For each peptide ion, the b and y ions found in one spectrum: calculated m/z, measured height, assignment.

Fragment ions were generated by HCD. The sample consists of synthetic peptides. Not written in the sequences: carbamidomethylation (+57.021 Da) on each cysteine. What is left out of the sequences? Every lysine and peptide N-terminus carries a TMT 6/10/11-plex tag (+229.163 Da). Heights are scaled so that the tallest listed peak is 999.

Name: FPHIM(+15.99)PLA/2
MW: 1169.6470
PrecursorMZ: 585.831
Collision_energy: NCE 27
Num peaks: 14
203.139 30 y_2
300.192 649 y_3
362.721 150 b_4^2
377.239 80 b_1
436.239 999 b_5^2
447.227 150 y_4
474.291 10 b_2
484.765 110 b_6^2
541.307 549 b_7^2
560.311 20 y_5
611.350 230 b_3
724.434 200 b_4
794.423 20 y_7
871.470 320 b_5

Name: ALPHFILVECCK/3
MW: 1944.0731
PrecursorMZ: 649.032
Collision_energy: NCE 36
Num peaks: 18
301.207 30 b_1
324.705 999 b_4^2
348.672 20 y_3^2
376.276 110 y_1
398.239 739 b_5^2
414.291 270 b_2
454.781 320 b_6^2
511.344 230 b_3
536.306 130 y_2
648.403 330 b_4
696.337 220 y_3
795.471 30 b_5
825.380 290 y_4
908.556 20 b_6
924.448 230 y_5
1037.532 180 y_6
1150.616 70 y_7
1297.685 20 y_8

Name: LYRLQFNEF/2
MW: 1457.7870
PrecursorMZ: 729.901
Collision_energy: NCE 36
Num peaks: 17
166.086 426 y_1
295.129 111 y_2
343.254 740 b_1
388.255 92 b_4^2
452.284 370 b_5^2
506.318 389 b_2
525.819 204 b_6^2
582.840 999 b_7^2
647.361 925 b_8^2
662.419 278 b_3
775.503 426 b_4
903.561 240 b_5
953.484 148 y_7
1050.630 111 b_6
1116.547 647 y_8
1164.673 314 b_7
1293.715 74 b_8

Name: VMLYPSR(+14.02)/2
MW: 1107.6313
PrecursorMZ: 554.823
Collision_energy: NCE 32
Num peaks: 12
189.135 959 y_1
276.167 30 y_2
329.239 739 b_1
373.219 210 y_3
460.279 490 b_2
536.283 230 y_4
573.363 899 b_3
649.367 210 y_5
736.427 999 b_4
780.407 679 y_6
833.479 30 b_5
920.511 260 b_6

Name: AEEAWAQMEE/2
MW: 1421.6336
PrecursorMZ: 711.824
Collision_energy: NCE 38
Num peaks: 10
148.060 70 y_1
277.103 60 y_2
301.207 60 b_1
408.144 40 y_3
430.250 130 b_2
559.292 400 b_3
630.330 999 b_4
816.409 579 b_5
887.446 400 b_6
1015.505 250 b_7

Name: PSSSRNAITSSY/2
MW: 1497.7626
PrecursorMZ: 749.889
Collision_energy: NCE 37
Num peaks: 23
182.081 845 y_1
269.113 973 y_2
356.145 179 y_3
414.255 333 b_2
429.735 589 b_6^2
457.193 51 y_4
465.254 743 b_7^2
501.287 333 b_3
521.796 768 b_8^2
570.277 77 y_5
572.320 743 b_9^2
588.319 410 b_4
615.836 615 b_10^2
659.352 999 b_11^2
744.420 154 b_5
755.357 128 y_7
858.463 179 b_6
911.458 307 y_8
998.490 230 y_9
1042.584 282 b_8
1085.522 307 y_10
1143.632 102 b_9
1172.554 487 y_11

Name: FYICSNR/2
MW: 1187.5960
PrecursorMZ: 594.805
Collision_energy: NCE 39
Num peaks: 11
175.119 799 y_1
289.162 70 y_2
376.194 110 y_3
377.239 509 b_1
536.225 170 y_4
540.302 999 b_2
649.309 160 y_5
653.386 619 b_3
812.372 330 y_6
813.417 290 b_4
900.449 110 b_5

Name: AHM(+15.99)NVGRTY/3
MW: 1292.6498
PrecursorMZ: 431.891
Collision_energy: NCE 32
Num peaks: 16
182.081 30 y_1
219.637 400 b_2^2
283.129 50 y_2
293.154 220 b_3^2
298.164 20 y_5^2
301.207 320 b_1
350.176 180 b_4^2
399.710 40 b_5^2
428.221 60 b_6^2
438.266 999 b_2
496.251 799 y_4
585.302 30 b_3
595.320 410 y_5
699.345 30 b_4
709.363 559 y_6
856.398 40 y_7

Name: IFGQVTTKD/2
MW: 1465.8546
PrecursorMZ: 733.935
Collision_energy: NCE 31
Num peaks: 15
343.254 999 b_1
490.323 350 b_2
491.303 180 y_2
547.344 140 b_3
592.350 160 y_3
667.416 829 b_8^2
675.403 340 b_4
693.398 350 y_4
774.471 270 b_5
792.466 260 y_5
875.519 80 b_6
920.525 110 y_6
976.567 90 b_7
977.547 390 y_7
1124.615 869 y_8

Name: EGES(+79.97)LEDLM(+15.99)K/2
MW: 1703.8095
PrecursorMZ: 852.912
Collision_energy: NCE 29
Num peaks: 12
359.213 739 b_1
376.276 999 y_1
416.234 240 b_2
523.311 220 y_2
545.277 799 b_3
636.395 779 y_3
712.275 90 b_4
751.422 330 y_4
880.465 160 y_5
954.402 110 b_6
993.549 360 y_6
1069.429 310 b_7

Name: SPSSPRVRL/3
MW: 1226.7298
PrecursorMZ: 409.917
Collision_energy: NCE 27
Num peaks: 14
132.102 127 y_1
194.139 127 y_3^2
288.203 54 y_2
317.202 835 b_1
320.716 399 y_5^2
364.232 73 y_6^2
387.271 345 y_3
407.748 73 y_7^2
421.240 381 b_6^2
456.275 708 y_8^2
470.774 127 b_7^2
501.287 999 b_3
548.825 91 b_8^2
588.319 599 b_4